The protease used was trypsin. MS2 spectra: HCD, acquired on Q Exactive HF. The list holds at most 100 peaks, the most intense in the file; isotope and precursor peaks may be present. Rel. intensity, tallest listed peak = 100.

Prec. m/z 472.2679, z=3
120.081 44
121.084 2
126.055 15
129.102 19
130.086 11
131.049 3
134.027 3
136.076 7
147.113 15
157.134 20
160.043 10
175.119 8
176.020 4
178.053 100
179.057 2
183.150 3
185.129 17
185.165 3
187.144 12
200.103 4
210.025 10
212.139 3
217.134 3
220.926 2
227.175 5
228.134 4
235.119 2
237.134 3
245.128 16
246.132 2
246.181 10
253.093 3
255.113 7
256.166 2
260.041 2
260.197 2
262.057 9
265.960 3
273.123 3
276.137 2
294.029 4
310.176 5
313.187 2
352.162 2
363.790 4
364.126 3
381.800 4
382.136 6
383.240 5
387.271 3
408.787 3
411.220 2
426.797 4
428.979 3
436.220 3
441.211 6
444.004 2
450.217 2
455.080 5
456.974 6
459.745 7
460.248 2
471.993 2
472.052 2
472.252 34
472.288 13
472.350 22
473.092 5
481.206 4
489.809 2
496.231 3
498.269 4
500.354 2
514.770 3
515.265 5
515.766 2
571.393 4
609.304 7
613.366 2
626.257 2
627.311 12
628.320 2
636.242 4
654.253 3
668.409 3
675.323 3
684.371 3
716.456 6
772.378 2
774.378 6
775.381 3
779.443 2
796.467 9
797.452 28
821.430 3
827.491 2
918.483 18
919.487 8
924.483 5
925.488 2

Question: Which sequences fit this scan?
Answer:
1. LALAQPHNFIYK | almost certain, 99%

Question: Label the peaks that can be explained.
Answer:
120.081	F immonium
121.084	F immonium M+1
129.102	y1-18
130.086	y1-17
136.076	Y immonium
147.113	y1
157.134	a2
185.129	b2
256.166	internal ALA
310.176	y2
313.187	internal LAQ
411.220	y6(2+)
459.745	y7(2+)
460.248	y7(2+) M+1
496.231	internal PHNF
515.265	y8-17(2+)
515.766	y8-17(2+) M+1
684.371	y5
772.378	internal PHNFIY
821.430	y6
918.483	y7
919.487	y7 M+1

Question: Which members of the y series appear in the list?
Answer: y1, y2, y5, y6 and y7.

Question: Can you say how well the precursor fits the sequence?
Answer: Calculated m/z: 472.2662; error: +3.5 ppm.

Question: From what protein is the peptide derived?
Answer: F-box/WD repeat-containing protein 12 (FBXW12, Q6X9E4), residues 79 to 90.